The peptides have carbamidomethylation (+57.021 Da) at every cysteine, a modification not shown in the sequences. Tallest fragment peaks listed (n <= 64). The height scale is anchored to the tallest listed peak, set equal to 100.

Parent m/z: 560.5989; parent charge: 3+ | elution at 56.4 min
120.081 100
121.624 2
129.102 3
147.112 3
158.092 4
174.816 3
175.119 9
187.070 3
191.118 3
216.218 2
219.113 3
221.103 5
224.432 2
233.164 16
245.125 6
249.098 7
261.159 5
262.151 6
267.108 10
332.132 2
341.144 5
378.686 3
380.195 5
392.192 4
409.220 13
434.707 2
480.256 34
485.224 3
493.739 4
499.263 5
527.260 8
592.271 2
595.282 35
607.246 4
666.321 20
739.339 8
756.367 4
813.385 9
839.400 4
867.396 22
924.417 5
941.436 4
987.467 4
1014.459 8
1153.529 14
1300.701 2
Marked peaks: imm. F at 120.08, y5 at 595.28, y4 at 480.26, b7 at 867.40, y6 at 666.32, a2 at 233.16, y10 at 1153.53, y3 at 409.22, int. EH at 267.11, y1 at 175.12, y7 at 813.39, b4 at 527.26, b8 at 1014.46, b6 at 739.34, int. EH-H2O at 249.10, y2-NH3 at 245.13, y2 at 262.15, int. PDQ at 341.14, y8-NH3 at 924.42, int. LEH at 380.20, b2 at 261.16, a4 at 499.26, y1-NH3 at 158.09, a7 at 839.40, y8 at 941.44, y3-NH3 at 392.19, int. AD at 187.07, int. FA-CO at 191.12, int. FA at 219.11
Putative peptide: FLEHPDQFADAFSR
Conf.: 99%
Mods: none
Molecular formula: C77H106N20O23
Matched intensity: 88%
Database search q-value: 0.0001
From protein: Catalase-peroxidase (katG, A0A1L9UU10)
Position in protein: 409-422
Species: Aspergillus brasiliensis
Precursor neutral mass: 1678.775 Da
Order taken from the database: F1-L2, E3-H4, P5-D6

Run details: The sample was prepared from Aspergillus brasiliensis CBS 101740. The sample: strain: CBS 101740; material: conidia; treatment: pulsed light; dose: 1.24 J/cm2. Cleavage enzyme: trypsin. The instrument was Q Exactive HF.